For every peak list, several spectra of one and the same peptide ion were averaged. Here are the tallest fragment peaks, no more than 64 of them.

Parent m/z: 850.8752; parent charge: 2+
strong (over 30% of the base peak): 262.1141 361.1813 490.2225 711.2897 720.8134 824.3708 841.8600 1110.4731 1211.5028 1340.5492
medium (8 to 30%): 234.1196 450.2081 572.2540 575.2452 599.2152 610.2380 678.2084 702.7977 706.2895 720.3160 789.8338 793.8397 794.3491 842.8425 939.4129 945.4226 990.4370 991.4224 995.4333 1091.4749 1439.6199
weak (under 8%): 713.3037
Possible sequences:
1. NFVETDGNITC[Carbamidomethyl]SSEK (secure)
Monoisotopic mass: 1699.7359 Da
Intensity explained: 77%
Backbone bonds with an ion: 10 of 14
Order not shown by the fragments: G7-N8, S12-K15
Fragment matches: 450.2081 = y4, 610.2380 = y5, 711.2897 = y6, 824.3708 = y7, 995.4333 = y9, 1110.4731 = y10, 1211.5028 = y11, 1340.5492 = y12, 1439.6199 = y13, 720.3160 = y13^2+, 793.8397 = y14^2+, 262.1141 = b2, 361.1813 = b3, 490.2225 = b4, 706.2895 = b6, 990.4370 = b9, 1091.4749 = b10, 234.1196 = a2, 841.8600 = precursor-H2O^2+, 794.3491 = y14^2+ 13C

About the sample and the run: The sample derives from Zea mays. Fragment ions were generated by CID.